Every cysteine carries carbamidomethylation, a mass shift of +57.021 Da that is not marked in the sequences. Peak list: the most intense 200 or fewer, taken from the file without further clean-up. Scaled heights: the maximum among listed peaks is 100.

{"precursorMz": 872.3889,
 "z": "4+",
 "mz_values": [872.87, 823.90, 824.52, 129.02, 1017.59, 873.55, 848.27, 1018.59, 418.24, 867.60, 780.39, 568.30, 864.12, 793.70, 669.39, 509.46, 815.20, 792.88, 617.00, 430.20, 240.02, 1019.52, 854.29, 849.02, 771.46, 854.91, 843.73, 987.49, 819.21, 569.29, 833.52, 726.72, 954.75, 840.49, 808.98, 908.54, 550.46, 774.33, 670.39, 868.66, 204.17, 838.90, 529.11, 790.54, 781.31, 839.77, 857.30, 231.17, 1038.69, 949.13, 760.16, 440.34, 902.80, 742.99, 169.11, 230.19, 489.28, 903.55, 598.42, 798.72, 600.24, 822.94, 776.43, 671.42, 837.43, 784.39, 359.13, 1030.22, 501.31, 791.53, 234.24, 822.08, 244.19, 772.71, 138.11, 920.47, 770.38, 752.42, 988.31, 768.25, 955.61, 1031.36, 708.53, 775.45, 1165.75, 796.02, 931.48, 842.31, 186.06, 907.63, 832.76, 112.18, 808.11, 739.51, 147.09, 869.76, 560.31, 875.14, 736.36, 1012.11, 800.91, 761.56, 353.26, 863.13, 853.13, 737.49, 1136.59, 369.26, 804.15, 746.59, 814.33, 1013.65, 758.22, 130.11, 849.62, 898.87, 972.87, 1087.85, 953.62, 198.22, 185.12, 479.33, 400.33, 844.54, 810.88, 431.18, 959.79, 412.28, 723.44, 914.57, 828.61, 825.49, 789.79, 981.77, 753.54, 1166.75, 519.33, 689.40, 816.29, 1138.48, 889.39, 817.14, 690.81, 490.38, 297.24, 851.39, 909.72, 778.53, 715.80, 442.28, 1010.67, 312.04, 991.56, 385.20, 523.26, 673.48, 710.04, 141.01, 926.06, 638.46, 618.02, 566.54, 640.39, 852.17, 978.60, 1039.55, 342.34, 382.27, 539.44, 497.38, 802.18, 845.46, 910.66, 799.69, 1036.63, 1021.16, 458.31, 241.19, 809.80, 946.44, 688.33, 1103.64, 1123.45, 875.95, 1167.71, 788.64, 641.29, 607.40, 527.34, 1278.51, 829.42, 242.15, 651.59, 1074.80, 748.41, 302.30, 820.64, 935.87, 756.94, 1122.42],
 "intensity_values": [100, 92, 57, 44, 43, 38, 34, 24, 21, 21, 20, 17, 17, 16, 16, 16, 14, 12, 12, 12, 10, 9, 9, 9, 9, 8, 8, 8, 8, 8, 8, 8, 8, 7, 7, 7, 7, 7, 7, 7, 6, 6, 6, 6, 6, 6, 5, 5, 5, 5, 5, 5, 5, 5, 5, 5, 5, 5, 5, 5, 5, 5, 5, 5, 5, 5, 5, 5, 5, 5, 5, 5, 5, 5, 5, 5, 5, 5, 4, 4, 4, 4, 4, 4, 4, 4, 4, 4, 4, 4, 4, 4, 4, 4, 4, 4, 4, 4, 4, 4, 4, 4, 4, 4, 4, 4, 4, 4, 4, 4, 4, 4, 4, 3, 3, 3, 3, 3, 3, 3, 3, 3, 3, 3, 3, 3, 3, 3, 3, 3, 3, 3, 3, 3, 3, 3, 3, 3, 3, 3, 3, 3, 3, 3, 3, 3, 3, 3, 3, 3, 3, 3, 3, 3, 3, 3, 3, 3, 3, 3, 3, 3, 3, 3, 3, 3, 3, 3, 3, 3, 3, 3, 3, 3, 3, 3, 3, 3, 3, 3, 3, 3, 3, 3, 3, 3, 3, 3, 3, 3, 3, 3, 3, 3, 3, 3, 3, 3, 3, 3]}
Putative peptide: KTEAPAAPAAQETKS[+79.9663]DGAPAS[+79.9663]DSKPGSSEAAPSSK (confidence 0.40) / KTEAPAAPAAQET[+79.9663]KSDGAPAS[+79.9663]DSKPGSSEAAPSSK (confidence 0.40) / KTEAPAAPAAQETKS[+79.9663]DGAPASDS[+79.9663]KPGSSEAAPSSK (confidence 0.10) / KTEAPAAPAAQET[+79.9663]KSDGAPASDS[+79.9663]KPGSSEAAPSSK (confidence 0.10)
Protein match: Brain acid soluble protein 1 (BASP1, P80723); Location: 150-184; Protein's organism: Homo sapiens; Precursor neutral mass: 3485.526 Da
Ion assignments (best match): 824.52: b_24^3 | 129.02: y_1-18 | 1017.59: y_11 | 848.27: prec-98^4 | 418.24: y_4 | 867.60: b_17^2 | 793.70: y_16^2 | 669.39: b_7 | 509.46: y_11^2 or b_5-18 | 792.88: y_17-98^2 | 617.00: y_13^2 | 430.20: b_4 | 854.29: b_18-98^2 | 908.54: b_10 | 670.39: b_7+i | 230.19: b_2 | 489.28: y_5 | 776.43: y_8 | 837.43: b_9 | 359.13: b_3 | 234.24: y_2 | 920.47: y_10 | 147.09: y_1 | 560.31: y_6 | 431.18: b_4+i | 689.40: y_7 | 909.72: b_10+i | 1036.63: b_11 | 527.34: b_5

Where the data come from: Organism of origin: Homo sapiens. Conditions of this sample: material: fresh frozen brain tissue; clinical group: normal brain. What were the spectra measured on? Orbitrap Fusion Lumos. Fragment masses are of low resolution, good to about 0.5 m/z.